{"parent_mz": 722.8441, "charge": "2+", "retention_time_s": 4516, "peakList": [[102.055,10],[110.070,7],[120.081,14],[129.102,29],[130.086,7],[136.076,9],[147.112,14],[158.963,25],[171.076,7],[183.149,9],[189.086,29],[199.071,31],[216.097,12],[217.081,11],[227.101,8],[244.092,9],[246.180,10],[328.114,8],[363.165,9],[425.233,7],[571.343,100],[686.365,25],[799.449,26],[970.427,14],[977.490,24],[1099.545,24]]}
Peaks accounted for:
imm(E): 102.055
y1-H2O: 129.102
y1-NH3: 130.086
y1: 147.112
a2: 189.086
b2-H2O: 199.071
NE-CO internal: 216.097
b2: 217.081
PE internal: 227.101
NE internal: 244.092
y2: 246.180
b3-H2O: 328.114
y5: 571.343
y6: 686.365
y7: 799.449
Leading candidate: DTEGNELDPEVVK (prob. 0.99)
Formula: C60H97N15O26; Precursor error: +0.5 ppm; Matched intensity: 69%; Bond coverage: 6 of 12; Measured neutral mass: 1443.674 Da

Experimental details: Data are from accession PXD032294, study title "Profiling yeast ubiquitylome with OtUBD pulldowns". The sample originates from Saccharomyces cerevisiae. Conditions of this sample: material: whole cell lysate, affinity pulldown eluate; medium: YPD; time: mid-exponential phase. The proteins had been digested by trypsin. Instrument for these spectra: Q Exactive.